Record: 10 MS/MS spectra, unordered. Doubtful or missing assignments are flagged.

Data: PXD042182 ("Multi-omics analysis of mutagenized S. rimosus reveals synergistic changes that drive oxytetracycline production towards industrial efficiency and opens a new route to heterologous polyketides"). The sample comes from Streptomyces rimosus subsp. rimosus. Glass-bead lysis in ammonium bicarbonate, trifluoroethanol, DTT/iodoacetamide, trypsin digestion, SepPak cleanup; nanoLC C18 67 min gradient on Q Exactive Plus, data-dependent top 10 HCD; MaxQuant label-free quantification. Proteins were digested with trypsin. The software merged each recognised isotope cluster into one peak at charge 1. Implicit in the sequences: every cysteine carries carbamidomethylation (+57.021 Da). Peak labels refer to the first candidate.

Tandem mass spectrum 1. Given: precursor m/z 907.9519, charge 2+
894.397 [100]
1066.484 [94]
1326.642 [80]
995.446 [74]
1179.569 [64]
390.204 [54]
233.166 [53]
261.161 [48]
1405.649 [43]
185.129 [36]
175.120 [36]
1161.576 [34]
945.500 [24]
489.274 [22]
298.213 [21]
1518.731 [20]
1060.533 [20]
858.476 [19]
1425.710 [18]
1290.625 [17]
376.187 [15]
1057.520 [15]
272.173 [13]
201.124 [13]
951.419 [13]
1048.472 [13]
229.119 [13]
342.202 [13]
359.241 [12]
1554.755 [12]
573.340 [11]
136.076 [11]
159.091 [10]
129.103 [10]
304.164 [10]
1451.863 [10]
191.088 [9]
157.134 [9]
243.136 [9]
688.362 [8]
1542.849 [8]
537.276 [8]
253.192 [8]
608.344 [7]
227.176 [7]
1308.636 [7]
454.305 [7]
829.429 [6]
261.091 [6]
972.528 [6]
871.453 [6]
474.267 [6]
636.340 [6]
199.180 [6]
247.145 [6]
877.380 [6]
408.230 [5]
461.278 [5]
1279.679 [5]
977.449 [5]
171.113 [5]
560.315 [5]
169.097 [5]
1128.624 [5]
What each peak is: 175.120 [y1] | 304.164 [y2] | 894.397 [y7] | 995.446 [y8] | 1066.484 [y9] | 1179.569 [y10] | 1326.642 [y11] | 1425.710 [y12] | 1554.755 [y13] | 261.161 [b2] | 390.204 [b3] | 489.274 [b4] | 636.340 [b5] | 877.380 [y7-NH3] | 1048.472 [y9-H2O] | 1308.636 [y11-H2O] | 233.166 [a2] | 461.278 [a4] | 608.344 [a5] | 157.134 [int. LA-CO] | 185.129 [int. LA] | 201.124 [int. EV-CO] | 229.119 [int. EV] | 243.136 [int. IE] | 247.145 [int. VF] | 342.202 [int. IEV] | 376.187 [int. EVF] | 136.076 [Y immonium]
Candidates, best first:
1) FIEVFLATPYSNEER (0.99)

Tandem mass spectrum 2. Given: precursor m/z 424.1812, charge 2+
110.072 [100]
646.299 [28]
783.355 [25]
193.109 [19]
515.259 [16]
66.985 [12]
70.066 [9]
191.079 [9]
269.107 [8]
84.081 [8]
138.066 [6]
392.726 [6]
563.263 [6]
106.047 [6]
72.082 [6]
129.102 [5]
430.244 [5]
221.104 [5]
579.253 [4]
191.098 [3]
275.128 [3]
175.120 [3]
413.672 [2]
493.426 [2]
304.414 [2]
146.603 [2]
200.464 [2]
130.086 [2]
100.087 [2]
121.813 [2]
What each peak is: 175.120 [y1] | 579.253 [y5] | 269.107 [b2] | 515.259 [y5-CH4SO] | 646.299 [y6-CH4SO] | 110.072 [H immonium]
Candidates, best first:
1) HMAEGM[Oxidation]R (0.75)

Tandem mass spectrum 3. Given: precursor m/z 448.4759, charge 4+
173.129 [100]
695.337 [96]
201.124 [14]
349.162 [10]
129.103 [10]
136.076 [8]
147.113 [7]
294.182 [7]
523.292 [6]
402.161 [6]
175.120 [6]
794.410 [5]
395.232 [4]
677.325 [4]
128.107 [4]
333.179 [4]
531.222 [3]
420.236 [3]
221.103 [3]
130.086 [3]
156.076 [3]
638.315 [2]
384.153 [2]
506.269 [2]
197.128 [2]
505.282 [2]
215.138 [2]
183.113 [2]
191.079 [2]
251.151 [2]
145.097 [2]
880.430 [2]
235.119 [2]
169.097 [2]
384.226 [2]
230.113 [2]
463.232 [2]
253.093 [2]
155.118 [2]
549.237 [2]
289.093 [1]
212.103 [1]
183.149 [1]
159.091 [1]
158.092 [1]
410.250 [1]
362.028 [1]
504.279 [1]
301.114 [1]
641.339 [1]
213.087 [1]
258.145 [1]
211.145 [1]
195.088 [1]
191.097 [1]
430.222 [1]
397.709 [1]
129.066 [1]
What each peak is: 175.120 [y1] | 504.279 [y4] | 641.339 [y5] | 333.179 [y8^3] | 158.092 [y1-NH3] | 880.430 [y7-H2O] | 136.076 [Y immonium]
Candidates, best first:
1) YPHIDPAVEQHDLTR (0.90)

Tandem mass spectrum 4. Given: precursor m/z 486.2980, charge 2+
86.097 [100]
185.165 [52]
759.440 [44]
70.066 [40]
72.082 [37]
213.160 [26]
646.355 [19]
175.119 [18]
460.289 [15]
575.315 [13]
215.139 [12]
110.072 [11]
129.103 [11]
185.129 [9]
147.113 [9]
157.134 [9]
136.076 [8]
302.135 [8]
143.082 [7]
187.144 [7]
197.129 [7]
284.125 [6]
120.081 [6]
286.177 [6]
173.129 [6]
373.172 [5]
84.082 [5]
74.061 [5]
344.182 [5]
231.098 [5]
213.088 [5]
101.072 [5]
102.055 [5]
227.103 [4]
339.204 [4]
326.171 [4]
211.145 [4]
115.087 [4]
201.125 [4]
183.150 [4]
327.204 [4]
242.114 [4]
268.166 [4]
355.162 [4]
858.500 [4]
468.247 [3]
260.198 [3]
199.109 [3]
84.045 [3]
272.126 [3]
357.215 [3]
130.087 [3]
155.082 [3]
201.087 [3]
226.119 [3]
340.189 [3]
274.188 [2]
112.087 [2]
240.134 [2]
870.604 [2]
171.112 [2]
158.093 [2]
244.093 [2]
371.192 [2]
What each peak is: 175.119 [y1] | 460.289 [y4] | 575.315 [y5] | 646.355 [y6] | 759.440 [y7] | 858.500 [y8] | 213.160 [b2] | 158.093 [y1-NH3] | 185.165 [a2] | 157.134 [int. LA-CO] | 185.129 [int. LA] | 187.144 [int. LT-CO] | 197.129 [int. LT-H2O] | 215.139 [int. LT] | 268.166 [int. ALT-H2O] | 286.177 [int. ALT] | 371.192 [int. LADA] | 72.082 [V immonium] | 74.061 [T immonium] | 86.097 [L/I immonium] | 112.087 [R-NH3 immonium]
Candidates, best first:
1) LVLADALTR (0.99)

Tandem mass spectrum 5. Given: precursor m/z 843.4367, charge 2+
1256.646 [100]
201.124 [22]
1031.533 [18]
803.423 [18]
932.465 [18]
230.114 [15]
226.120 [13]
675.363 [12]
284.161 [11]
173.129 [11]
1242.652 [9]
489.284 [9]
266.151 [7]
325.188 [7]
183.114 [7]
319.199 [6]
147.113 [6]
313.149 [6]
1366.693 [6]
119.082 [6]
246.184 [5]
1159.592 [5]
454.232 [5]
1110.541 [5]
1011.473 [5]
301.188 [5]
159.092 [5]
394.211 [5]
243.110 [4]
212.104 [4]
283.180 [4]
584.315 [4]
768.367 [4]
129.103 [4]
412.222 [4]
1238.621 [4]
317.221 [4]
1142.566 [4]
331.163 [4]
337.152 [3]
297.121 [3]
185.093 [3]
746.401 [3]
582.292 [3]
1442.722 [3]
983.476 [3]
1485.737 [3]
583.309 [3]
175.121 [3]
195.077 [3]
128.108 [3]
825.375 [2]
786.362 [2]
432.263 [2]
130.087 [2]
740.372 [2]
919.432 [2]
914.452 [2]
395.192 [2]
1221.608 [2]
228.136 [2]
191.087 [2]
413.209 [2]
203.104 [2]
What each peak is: 147.113 [y1] | 246.184 [y2] | 432.263 [y3] | 489.284 [y4] | 675.363 [y5] | 746.401 [y6] | 803.423 [y7] | 932.465 [y8] | 1031.533 [y9] | 1159.592 [y10] | 1256.646 [y11] | 201.124 [b2] | 129.103 [y1-H2O] | 130.087 [y1-NH3] | 914.452 [y8-H2O] | 1142.566 [y10-NH3] | 1366.693 [y12-H2O] | 183.114 [b2-H2O] | 284.161 [b3-H2O] | 412.222 [b4-H2O] | 413.209 [b4-NH3] | 173.129 [a2] | 185.093 [int. TT-H2O] | 203.104 [int. TT] | 212.104 [int. TQ-H2O] | 226.120 [int. QP] | 228.136 [int. QV] | 230.114 [int. TQ] | 325.188 [int. PQV] | 331.163 [int. TTQ] | 454.232 [int. PQVE] | 582.292 [int. PQVEGA] | 159.092 [W immonium]
Candidates, best first:
1) VTTQPQVEGAWGWVK (0.99)

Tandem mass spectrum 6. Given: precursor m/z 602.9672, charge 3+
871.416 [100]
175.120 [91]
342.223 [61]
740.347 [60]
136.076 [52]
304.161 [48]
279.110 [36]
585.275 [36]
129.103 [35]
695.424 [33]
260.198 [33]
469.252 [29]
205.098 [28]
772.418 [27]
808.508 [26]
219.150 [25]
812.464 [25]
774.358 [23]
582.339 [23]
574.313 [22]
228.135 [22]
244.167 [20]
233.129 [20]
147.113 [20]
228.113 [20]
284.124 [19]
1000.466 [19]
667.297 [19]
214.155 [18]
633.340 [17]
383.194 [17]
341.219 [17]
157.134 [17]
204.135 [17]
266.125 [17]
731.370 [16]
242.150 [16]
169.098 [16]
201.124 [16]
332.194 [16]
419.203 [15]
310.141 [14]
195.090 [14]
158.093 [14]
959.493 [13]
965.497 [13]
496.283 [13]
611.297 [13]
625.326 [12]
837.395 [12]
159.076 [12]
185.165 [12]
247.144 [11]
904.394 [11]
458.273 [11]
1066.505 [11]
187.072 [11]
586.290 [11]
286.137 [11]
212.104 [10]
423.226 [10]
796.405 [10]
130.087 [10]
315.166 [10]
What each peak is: 175.120 [y1] | 458.273 [y4] | 731.370 [y7] | 242.150 [b3] | 158.093 [y1-NH3] | 157.134 [a2] | 214.155 [a3] | 136.076 [Y immonium]
Candidates, best first:
1) ALGYSGSPETLDSAVSPR (0.90)

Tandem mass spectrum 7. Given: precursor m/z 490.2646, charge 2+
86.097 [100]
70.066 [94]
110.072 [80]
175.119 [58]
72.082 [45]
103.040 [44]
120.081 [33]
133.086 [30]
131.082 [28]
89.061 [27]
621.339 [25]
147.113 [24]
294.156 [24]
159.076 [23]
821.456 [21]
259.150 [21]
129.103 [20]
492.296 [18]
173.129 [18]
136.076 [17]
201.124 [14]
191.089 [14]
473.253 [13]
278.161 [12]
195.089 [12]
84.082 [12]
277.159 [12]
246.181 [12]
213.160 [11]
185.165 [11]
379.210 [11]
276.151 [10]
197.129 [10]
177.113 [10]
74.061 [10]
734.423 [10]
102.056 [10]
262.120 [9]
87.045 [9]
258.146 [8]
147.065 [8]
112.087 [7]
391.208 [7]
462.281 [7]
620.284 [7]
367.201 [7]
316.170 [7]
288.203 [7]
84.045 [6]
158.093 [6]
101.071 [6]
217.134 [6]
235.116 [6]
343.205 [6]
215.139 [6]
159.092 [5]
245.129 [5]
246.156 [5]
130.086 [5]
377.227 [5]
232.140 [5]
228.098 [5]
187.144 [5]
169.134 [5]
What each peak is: 175.119 [y1] | 232.140 [y2] | 379.210 [y3] | 492.296 [y4] | 621.339 [y5] | 734.423 [y6] | 821.456 [y7] | 159.076 [b2] | 158.093 [y1-NH3] | 228.098 [b3-H2O] | 131.082 [a2] | 84.045 [E-H2O immonium] | 86.097 [L/I immonium] | 102.056 [E immonium] | 112.087 [R-NH3 immonium] | 120.081 [F immonium]
Candidates, best first:
1) SASLELFGR (0.99)

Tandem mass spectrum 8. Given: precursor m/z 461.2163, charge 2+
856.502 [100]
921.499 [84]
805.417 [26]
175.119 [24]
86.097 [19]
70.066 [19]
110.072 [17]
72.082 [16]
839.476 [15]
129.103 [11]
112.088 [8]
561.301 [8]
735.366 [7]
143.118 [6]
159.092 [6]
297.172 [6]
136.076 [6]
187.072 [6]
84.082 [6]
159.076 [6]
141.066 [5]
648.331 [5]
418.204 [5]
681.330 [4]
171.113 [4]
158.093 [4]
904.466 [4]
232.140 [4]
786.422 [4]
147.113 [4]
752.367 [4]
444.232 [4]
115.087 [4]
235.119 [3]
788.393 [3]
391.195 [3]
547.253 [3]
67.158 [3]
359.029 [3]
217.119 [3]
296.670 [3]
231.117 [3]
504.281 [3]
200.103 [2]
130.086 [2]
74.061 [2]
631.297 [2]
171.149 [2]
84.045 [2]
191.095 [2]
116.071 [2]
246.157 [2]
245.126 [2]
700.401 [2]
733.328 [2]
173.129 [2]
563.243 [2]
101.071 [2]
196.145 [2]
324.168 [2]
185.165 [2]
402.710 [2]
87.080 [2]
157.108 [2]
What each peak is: 175.119 [y1] | 391.195 [y3] | 504.281 [y4] | 561.301 [y5] | 648.331 [y6] | 735.366 [y7] | 187.072 [b2] | 157.108 [y1-H2O] | 158.093 [y1-NH3] | 159.076 [a2] | 74.061 [T immonium] | 86.097 [L/I immonium] | 112.088 [R-NH3 immonium]
Candidates, best first:
1) ADSSGLTDR (0.99)

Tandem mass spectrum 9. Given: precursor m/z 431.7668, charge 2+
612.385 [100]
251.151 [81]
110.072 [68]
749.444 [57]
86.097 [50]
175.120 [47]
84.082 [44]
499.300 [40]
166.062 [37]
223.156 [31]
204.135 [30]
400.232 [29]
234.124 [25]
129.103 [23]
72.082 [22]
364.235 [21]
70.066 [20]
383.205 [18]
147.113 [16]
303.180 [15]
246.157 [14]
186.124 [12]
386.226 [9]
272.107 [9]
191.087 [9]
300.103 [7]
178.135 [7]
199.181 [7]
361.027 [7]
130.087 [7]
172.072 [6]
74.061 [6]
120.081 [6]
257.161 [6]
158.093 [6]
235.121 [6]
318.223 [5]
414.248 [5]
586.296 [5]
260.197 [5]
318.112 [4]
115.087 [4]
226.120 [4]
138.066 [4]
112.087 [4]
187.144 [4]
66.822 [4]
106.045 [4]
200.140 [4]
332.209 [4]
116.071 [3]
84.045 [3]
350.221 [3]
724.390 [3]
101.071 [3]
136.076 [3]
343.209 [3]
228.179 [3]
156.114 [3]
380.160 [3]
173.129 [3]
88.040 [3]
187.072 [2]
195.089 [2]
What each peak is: 175.120 [y1] | 303.180 [y2] | 400.232 [y3] | 499.300 [y4] | 612.385 [y5] | 749.444 [y6] | 251.151 [b2] | 364.235 [b3] | 158.093 [y1-NH3] | 383.205 [y3-NH3] | 223.156 [a2] | 226.120 [int. PQ] | 350.221 [int. HLV] | 70.066 [P immonium] | 72.082 [V immonium] | 84.045 [Q-NH3 immonium] | 86.097 [L/I immonium] | 101.071 [Q immonium] | 110.072 [H immonium] | 112.087 [R-NH3 immonium]
Candidates, best first:
1) LHLVPQR (0.99)

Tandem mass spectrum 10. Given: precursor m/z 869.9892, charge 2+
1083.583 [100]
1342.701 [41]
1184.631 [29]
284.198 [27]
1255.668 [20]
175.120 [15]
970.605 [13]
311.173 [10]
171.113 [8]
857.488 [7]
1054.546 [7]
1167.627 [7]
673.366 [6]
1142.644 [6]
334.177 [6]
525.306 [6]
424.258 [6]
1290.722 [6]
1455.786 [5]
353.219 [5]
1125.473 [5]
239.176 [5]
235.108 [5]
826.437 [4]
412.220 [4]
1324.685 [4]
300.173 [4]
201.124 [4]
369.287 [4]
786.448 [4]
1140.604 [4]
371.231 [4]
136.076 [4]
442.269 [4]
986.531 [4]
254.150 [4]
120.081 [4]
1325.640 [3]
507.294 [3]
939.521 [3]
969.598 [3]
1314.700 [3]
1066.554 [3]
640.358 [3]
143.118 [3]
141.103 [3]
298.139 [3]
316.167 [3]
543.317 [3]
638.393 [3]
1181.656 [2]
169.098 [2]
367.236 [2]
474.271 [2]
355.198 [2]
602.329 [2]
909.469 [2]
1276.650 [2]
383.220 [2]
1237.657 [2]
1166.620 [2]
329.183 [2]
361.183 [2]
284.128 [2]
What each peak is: 175.120 [y1] | 361.183 [y3] | 474.271 [y4] | 602.329 [y5] | 673.366 [y6] | 786.448 [y7] | 857.488 [y8] | 986.531 [y9] | 1083.583 [y10] | 1184.631 [y11] | 1255.668 [y12] | 1342.701 [y13] | 1455.786 [y14] | 171.113 [b2] | 284.198 [b3] | 1066.554 [y10-NH3] | 1166.620 [y11-H2O] | 1237.657 [y12-H2O] | 1324.685 [y13-H2O] | 638.393 [b7-H2O] | 143.118 [a2] | 201.124 [int. LS] | 298.139 [int. PEA] | 371.231 [int. GLLS]
Candidates, best first:
1) IGLLSATPEALAQLADR (0.99)